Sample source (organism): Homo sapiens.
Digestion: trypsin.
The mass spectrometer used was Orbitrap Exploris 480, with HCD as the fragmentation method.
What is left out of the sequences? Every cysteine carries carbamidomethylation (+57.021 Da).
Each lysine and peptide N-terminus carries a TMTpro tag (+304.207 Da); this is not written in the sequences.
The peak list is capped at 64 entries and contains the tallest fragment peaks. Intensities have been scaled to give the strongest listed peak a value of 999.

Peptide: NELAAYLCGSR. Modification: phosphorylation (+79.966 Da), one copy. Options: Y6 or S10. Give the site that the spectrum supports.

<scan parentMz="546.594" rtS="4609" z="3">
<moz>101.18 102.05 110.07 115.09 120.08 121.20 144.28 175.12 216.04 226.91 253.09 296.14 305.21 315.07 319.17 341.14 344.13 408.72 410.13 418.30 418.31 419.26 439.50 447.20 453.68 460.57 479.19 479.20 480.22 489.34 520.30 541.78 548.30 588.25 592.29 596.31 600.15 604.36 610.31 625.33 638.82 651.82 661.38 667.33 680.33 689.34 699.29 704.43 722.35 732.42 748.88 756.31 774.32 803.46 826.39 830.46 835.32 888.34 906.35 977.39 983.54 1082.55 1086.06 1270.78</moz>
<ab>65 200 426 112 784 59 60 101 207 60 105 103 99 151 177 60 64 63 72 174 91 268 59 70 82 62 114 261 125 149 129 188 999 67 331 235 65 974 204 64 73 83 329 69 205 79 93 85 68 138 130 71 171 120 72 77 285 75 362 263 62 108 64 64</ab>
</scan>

What is seen for y3 at 319.17, y4 at 479.20 and y5 at 592.29 fits Y6 and does not fit S10. So it is Y6: NELAAY(ph)LCGSR.

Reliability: very high
Peaks accounted for: 548.30: b2; 906.35: y7; 592.29: y5; 661.38: b3; 835.32: y6; 419.26: b1; 977.39: y8; 479.20: y4; 216.04: immonium Y(ph); 102.05: immonium E; 319.17: y3; 732.42: b4; 520.30: a2; 803.46: b5; 175.12: y1; 305.21: cleaved tag; 704.43: a4; 453.68: y7²⁺; 888.34: y7-H2O